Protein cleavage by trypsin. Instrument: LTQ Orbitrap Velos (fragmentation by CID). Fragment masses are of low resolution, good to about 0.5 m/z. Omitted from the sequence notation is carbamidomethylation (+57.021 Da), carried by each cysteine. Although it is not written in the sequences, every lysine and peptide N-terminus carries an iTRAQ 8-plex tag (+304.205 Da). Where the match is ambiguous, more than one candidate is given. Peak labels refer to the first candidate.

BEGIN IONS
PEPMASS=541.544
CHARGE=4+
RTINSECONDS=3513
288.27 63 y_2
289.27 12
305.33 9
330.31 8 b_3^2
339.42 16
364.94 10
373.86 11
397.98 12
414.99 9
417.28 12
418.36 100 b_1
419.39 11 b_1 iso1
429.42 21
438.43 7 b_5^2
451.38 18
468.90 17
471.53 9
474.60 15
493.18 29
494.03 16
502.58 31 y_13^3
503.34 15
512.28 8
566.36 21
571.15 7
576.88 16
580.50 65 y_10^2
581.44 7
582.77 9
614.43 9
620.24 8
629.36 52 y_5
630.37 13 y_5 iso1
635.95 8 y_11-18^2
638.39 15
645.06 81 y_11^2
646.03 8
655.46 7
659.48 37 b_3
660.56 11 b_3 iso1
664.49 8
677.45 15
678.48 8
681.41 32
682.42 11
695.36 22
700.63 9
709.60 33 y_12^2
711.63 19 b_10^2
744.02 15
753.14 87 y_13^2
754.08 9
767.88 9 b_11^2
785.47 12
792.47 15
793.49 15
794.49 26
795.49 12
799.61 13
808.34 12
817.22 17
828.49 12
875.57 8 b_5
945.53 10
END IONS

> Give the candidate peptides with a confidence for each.
LLQSEESSSRLPEDIR, 0.99

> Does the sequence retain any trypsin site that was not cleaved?
Missed sites: 1, after R10.